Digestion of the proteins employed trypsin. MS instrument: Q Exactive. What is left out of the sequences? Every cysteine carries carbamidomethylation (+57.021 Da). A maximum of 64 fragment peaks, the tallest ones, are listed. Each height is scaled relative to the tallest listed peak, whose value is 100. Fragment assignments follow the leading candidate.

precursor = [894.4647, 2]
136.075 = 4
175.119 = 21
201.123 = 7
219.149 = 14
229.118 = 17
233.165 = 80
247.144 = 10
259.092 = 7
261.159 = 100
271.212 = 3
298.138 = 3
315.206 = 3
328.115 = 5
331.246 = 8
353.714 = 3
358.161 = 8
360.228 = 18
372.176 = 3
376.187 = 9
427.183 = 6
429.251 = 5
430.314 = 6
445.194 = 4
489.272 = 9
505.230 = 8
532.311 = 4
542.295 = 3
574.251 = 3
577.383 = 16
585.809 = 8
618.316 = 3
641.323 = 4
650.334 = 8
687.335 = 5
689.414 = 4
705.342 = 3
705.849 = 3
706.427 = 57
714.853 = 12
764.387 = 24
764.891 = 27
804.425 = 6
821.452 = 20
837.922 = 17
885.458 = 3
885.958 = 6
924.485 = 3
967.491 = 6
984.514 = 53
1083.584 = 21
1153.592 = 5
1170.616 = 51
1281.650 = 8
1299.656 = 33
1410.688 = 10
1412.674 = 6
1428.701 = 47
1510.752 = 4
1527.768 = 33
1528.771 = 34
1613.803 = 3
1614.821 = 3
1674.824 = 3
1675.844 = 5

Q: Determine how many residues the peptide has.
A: 14 residues in total.

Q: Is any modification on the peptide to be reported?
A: No reportable modification.

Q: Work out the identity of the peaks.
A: 136.075 -> imm Y, 175.119 -> y1, 201.123 -> int. SI, 219.149 -> int. FV-28, 229.118 -> int. VE, 233.165 -> a2, 247.144 -> int. FV, 259.092 -> int. EE, 261.159 -> b2, 358.161 -> int. VEE, 360.228 -> b3, 376.187 -> int. FVE, 445.194 -> int. VEES, 489.272 -> b4, 505.230 -> int. FVEE, 542.295 -> y8^2, 585.809 -> y9^2, 618.316 -> b5, 641.323 -> y10-18^2, 650.334 -> y10^2, 687.335 -> b6-18, 705.342 -> b6, 705.849 -> y11-18^2, 714.853 -> y11^2, 764.387 -> y12^2, 764.891 -> y12^2 isotope, 837.922 -> y13^2, 885.458 -> precursor-18^2, 885.958 -> precursor-17^2, 1083.584 -> y8, 1153.592 -> y9-17, 1170.616 -> y9, 1281.650 -> y10-18, 1299.656 -> y10, 1410.688 -> y11-18, 1428.701 -> y11, 1510.752 -> y12-17, 1527.768 -> y12, 1528.771 -> y12 isotope, 1613.803 -> b13, 1674.824 -> y13

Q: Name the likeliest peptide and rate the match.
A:
1. IFVEESIYEEFVKR, high, 99%

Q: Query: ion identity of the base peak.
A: Peak m/z 261.159 -> b2: the first 2 residues (IF), charge 1+.

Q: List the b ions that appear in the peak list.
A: b2, b3, b4, b5, b6 and b13.

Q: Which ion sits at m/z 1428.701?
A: It is y11 at m/z 1428.701: the last 11 residues (EESIYEEFVKR), charge 1+.

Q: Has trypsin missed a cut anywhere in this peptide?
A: Missed cleavage count: 1; located after K13.